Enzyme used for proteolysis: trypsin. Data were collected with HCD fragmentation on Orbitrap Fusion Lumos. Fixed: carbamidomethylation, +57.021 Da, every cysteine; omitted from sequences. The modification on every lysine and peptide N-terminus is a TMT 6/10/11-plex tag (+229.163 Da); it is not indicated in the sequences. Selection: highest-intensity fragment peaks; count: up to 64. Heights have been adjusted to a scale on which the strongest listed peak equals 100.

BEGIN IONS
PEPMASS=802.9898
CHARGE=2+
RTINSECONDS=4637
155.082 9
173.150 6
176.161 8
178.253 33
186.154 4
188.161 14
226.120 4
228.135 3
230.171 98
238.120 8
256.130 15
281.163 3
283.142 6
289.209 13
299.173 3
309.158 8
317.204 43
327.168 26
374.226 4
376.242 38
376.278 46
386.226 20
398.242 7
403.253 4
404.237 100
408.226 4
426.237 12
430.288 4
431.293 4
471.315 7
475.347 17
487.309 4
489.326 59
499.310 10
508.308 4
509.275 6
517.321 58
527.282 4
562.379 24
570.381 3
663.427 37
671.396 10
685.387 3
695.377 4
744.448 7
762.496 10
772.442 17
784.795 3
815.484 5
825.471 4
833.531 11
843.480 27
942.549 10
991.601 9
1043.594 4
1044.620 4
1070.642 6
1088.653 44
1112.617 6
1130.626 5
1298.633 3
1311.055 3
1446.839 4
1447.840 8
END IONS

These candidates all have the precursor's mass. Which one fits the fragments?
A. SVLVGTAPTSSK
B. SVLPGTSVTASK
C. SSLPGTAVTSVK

Candidate C, SSLPGTAVTSVK. Matched b and y ions per candidate: 2 for A, 2 for B and 17 for C.

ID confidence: 0.99
Peak identities: 155.082: int. PG | 230.171: whole tag | 238.120: int. PGT-18 | 256.130: int. PGT | 289.209: a1 | 317.204: b1 | 327.168: int. PGTA | 376.242: a2 | 376.278: y1 | 386.226: b2-18 | 404.237: b2 | 426.237: int. PGTAV | 475.347: y2 | 489.326: a3 | 499.310: b3-18 | 517.321: b3 | 527.282: int. PGTAVT | 562.379: y3 | 663.427: y4 | 671.396: b5 | 744.448: a6 | 762.496: y5 | 772.442: b6 | 815.484: a7 | 825.471: b7-18 | 833.531: y6 | 843.480: b7 | 942.549: b8 | 991.601: y8 | 1043.594: b9 | 1070.642: y9-18 | 1088.653: y9 | 1112.617: b10-18 | 1130.626: b10